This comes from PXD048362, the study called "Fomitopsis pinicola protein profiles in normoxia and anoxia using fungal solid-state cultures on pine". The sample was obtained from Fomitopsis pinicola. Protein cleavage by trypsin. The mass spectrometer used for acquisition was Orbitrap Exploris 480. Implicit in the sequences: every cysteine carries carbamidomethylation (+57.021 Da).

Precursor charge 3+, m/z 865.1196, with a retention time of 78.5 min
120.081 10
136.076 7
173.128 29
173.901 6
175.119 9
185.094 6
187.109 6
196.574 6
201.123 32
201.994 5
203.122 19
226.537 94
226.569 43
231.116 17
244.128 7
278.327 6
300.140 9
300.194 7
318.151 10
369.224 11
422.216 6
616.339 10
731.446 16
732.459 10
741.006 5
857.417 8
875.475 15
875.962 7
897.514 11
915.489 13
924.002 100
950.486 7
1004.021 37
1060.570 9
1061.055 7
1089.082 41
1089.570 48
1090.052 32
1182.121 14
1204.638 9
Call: MVSVGLCPPLSGQVGVDCLVRPPR, fairly confident
Modified residues: only the fixed ones
Elemental formula: C111H189N33O32S3
Bond coverage: 10 of 23
Precursor neutral mass: 2592.337 Da
Order taken from the database: M1-V2, P9-D17, C18-R21
Assigned peaks: 924.002 [y17++] | 1089.082 [y20++] | 1004.021 [y18++] | 201.123 [internal LS] | 173.128 [internal LS-CO] | 203.122 [a2+] | 231.116 [b2+] | 875.475 [y16++] | 1182.121 [y22++] | 915.489 [y17-NH3++] | 369.224 [y3+] | 897.514 [y7+] | 318.151 [b3+] | 300.140 [b3-H2O+] | 1060.570 [y19++] | 175.119 [y1+] | 244.128 [internal SVG] | 187.109 [internal VS]